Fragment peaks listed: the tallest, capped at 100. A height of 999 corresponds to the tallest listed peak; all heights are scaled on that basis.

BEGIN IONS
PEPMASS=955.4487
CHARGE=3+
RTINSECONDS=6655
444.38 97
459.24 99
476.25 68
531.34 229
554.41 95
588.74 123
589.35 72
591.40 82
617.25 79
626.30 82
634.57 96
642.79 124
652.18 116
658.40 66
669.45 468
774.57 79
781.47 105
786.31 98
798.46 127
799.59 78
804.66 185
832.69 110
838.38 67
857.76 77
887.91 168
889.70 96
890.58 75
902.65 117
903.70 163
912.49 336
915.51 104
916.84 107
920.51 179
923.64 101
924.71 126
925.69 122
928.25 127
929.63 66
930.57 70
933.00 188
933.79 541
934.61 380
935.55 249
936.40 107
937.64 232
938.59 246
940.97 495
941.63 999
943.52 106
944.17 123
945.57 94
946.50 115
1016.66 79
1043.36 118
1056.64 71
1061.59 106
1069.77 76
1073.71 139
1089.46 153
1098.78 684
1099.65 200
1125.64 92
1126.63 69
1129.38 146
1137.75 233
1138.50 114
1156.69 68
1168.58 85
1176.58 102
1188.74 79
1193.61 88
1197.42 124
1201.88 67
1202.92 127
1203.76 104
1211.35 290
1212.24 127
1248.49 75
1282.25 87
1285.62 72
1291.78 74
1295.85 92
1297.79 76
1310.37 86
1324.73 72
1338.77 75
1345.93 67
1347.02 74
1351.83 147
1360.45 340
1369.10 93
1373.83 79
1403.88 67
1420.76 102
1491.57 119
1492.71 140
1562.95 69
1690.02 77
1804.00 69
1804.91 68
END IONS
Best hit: [Carbamyl]-IGRIADEFQQTAAEDDEQGRFPAEK (prob. 80%)
Observed mass: 2863.324 Da
Assigned peaks: y4 444.38 | b5 554.41 | y5 591.40 | b11²⁺ 652.18 | b6 669.45 | b7-NH3 781.47 | b7 798.46 | b7 iso1 799.59 | y7 804.66 | y15²⁺ or y22³⁺ 832.69 | b16²⁺ 902.65 | y24³⁺ 903.70 | y8-NH3 915.51 | b8 945.57 | b9-NH3 1056.64 | y9 1061.59 | b9 1073.71 | y19²⁺ 1098.78 | b20²⁺ 1137.75 | y10 1176.58 | b10 1201.88 | b21²⁺ 1211.35 | y22²⁺ 1248.49 | y11 1291.78 | b12 1373.83 | y12 1420.76 | y14 1562.95 | b16 1804.00 | b16 iso1 1804.91

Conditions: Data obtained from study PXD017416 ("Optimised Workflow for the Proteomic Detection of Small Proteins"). Source organism: Bacillus subtilis subsp. subtilis str. 168. The sample: strain: 168 trp+; material: cells; extract: Lys-C digest; method: LTQ Orbitrap Elite, CID. Fragmentation technique: CID. Fragments were measured at unit resolution, so match them within 0.5 m/z.